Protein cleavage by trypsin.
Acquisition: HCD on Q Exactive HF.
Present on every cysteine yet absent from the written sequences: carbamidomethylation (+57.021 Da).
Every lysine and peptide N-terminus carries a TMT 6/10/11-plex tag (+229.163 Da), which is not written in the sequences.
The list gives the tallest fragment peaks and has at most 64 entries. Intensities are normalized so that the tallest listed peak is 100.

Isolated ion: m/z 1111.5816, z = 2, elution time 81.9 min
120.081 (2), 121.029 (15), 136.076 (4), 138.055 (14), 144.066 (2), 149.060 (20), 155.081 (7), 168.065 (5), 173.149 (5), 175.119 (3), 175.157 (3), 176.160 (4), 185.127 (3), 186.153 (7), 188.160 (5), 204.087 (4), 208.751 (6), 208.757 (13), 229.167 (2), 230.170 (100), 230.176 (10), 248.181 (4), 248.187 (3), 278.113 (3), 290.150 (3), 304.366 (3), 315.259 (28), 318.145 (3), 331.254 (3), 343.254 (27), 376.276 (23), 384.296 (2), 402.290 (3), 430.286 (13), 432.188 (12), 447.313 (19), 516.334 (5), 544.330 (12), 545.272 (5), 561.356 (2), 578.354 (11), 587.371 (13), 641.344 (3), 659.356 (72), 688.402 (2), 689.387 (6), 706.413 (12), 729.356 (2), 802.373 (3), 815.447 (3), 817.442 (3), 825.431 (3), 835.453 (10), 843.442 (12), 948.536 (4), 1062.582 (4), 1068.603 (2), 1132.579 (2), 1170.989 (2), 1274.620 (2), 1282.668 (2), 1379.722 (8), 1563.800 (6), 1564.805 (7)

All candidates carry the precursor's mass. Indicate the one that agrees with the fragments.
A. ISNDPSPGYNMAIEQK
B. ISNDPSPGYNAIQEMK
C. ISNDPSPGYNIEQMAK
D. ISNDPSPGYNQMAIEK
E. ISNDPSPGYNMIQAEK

Option C, ISNDPSPGYNIEQMAK. Match counts for b and y ions: 12 for A, 12 for B, 16 for C, 12 for D and 12 for E.

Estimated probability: 0.99
Peak identities: {"immonium Y": 136.076, "internal PG": 155.081, "intact tag": 230.170, "internal YN": 278.113, "a1": 315.259, "internal PGY": 318.145, "b1": 343.254, "y1": 376.276, "a2": 402.290, "b2": 430.286, "internal PGYN": 432.188, "y2": 447.313, "a3": 516.334, "b3": 544.330, "internal PGYNI": 545.272, "y3": 578.354, "b4-H2O": 641.344, "b4": 659.356, "y4-H2O": 688.402, "y4-NH3": 689.387, "y4": 706.413, "a6": 815.447, "y5-H2O": 817.442, "b6-H2O": 825.431, "y5": 835.453, "b6": 843.442, "y6": 948.536, "y7": 1062.582, "b10": 1274.620, "y9": 1282.668, "y10": 1379.722, "y12": 1563.800, "y12 M+1": 1564.805}